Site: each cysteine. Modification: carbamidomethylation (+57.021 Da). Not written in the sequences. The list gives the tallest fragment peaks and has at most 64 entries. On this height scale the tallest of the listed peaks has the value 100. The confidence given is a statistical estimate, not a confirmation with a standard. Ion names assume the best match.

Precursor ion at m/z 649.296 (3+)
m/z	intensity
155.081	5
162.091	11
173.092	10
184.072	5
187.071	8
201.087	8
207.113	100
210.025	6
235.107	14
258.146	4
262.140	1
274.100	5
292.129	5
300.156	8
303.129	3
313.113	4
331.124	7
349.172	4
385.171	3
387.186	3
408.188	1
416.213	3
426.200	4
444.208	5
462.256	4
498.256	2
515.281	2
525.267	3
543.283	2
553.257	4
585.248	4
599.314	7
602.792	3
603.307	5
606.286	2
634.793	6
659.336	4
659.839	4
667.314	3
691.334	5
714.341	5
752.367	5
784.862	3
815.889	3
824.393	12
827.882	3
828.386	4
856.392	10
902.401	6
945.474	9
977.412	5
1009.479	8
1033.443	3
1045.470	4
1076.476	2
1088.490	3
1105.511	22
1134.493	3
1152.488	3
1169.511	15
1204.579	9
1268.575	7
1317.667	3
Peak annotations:
int(GE) 187.071
a(2)+ 207.113
b(2)+ 235.107
y(2)-H2O+ 258.146
b(3)+ 292.129
int(GEL) 300.156
int(GSGE) 331.124
int(SGEL) 387.186
y(10)-CH4SO++ 602.792
y(10)++ 634.793
y(11)-CH4SO++ 659.336
y(11)-CH4SO++ M+1 659.839
y(5)+ 667.314
y(11)++ 691.334
y(15)-CH4SO++ 824.393
y(14)++ 827.882
y(14)++ M+1 828.386
y(15)++ 856.392
y(8)-CH4SO+ 945.474
y(8)+ 1009.479
y(9)-CH4SO+ 1105.511
y(9)-NH3+ 1152.488
y(9)+ 1169.511
y(10)-CH4SO+ 1204.579
y(10)+ 1268.575
y(11)-CH4SO+ 1317.667
Top candidate: SFGSGELVCGERPM[+15.9949]FEK, probable
Modified residues: oxidation on M14; Calculated mass: 1944.8710 Da; Explained intensity: 64%; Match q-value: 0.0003; Source protein: Prothrombin (LOC106561958, A0A1S3KUC3); Residues the ladder does not order: S1-F2, S4-E6, G10-R12, P13-K17

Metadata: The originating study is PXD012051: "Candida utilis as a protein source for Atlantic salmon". Taxon: Salmo salar. Sample conditions: material: blood plasma. Protein digestion was performed with trypsin. Instrument of acquisition: Q Exactive.